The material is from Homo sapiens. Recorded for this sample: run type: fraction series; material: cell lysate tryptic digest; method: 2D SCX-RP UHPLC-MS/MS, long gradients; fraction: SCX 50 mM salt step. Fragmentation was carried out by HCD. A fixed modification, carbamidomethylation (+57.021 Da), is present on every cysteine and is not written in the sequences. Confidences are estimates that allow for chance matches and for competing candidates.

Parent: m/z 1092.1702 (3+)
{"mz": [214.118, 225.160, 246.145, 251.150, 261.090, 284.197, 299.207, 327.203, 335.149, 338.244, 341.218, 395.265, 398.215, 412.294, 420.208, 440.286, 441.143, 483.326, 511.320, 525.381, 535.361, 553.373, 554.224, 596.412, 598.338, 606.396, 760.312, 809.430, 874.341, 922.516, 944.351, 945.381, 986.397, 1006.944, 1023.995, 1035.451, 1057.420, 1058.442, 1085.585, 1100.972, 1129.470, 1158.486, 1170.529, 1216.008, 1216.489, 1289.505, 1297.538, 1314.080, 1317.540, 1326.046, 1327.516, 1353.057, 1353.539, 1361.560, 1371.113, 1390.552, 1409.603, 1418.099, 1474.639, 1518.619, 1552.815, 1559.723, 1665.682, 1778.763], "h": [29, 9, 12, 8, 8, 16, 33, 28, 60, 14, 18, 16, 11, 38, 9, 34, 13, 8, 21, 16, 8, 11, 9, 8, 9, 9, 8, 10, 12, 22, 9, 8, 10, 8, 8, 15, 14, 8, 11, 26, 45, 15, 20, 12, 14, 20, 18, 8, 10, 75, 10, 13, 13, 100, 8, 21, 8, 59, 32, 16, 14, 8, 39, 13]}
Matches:
1. GVGLLIAGYDDMGPHIFQTCPSANYFDCR [0.99]
Elemental formula: C144H212N38O44S3 | Precursor mass error: +6.3 ppm | Share of listed intensity explained: 70% | Cleavages seen: 21 of 28 | Organism: Homo sapiens | Observed mass: 3273.489 Da
Peak annotations: {"214.118": "b3", "251.150": "internal HI", "284.197": "internal GLL", "299.207": "a4", "327.203": "b4", "335.149": "y2", "412.294": "a5", "440.286": "b5", "535.361": "b6-H2O", "553.373": "b6", "606.396": "b7-H2O", "760.312": "y5", "874.341": "y6", "945.381": "y7", "1006.944": "y16++", "1035.451": "y17++", "1100.972": "y18++", "1129.470": "y9", "1158.486": "y19++", "1216.008": "y20++", "1289.505": "y10", "1297.538": "y21++", "1317.540": "y22-NH3++", "1326.046": "y22++", "1353.057": "y23-NH3++", "1361.560": "y23++", "1390.552": "y11", "1409.603": "y24-NH3++", "1418.099": "y24++", "1474.639": "y25++", "1518.619": "y12", "1665.682": "y13", "1778.763": "y14"}